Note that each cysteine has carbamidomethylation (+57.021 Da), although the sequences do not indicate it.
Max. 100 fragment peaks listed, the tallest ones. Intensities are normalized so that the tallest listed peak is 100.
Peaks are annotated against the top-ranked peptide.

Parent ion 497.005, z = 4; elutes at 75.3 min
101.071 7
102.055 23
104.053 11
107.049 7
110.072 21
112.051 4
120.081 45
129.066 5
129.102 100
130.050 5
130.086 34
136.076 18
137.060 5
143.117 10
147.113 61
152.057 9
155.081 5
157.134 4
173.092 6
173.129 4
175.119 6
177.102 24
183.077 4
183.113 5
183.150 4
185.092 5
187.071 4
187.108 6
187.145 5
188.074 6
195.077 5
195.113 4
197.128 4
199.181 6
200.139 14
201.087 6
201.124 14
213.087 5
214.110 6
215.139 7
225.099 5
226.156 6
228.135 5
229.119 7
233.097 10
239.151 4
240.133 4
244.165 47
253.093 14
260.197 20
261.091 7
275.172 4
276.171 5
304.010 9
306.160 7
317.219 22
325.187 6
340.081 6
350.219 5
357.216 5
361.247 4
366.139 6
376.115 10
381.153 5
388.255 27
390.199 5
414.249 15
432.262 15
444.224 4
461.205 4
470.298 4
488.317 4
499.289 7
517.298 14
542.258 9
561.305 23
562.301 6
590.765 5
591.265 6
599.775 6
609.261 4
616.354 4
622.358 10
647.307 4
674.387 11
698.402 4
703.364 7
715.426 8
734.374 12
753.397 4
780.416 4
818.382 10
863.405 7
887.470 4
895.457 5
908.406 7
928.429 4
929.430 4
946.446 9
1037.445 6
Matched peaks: 101.071 [immonium Q]; 102.055 [immonium E]; 110.072 [immonium H]; 120.081 [immonium F]; 129.102 [y1-H2O]; 130.086 [y1-NH3]; 147.113 [y1]; 177.102 [a2]; 260.197 [y2]; 317.219 [y3]; 357.216 [internal KVE]; 381.153 [internal DHQ]; 388.255 [y4]; 414.249 [b4-H2O]; 432.262 [b4]; 470.298 [internal KVEL]; 499.289 [y5-H2O]; 517.298 [y5]; 542.258 [y10^2]; 561.305 [b5]; 590.765 [y11-H2O^2]; 591.265 [y11-NH3^2]; 599.775 [y11^2]; 647.307 [y12-H2O^2]; 674.387 [b6]; 703.364 [y7]; 818.382 [y8]; 863.405 [b16^2]; 928.429 [y9-H2O]; 929.430 [y9-NH3]; 946.446 [y9]
Best candidate: GFKVELLDHQDGEEAGIK, near certain, 99%
Chemical formula: C87H137N23O30
Calculated monoisotopic mass: 1983.9902 Da
Matched intensity: 54%
Bond coverage: 13 of 17

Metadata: Origin (species): Helicobacter cinaedi CCUG 18818 = ATCC BAA-847. Proteolysis: trypsin. Tandem mass spectra were obtained on Q Exactive HF.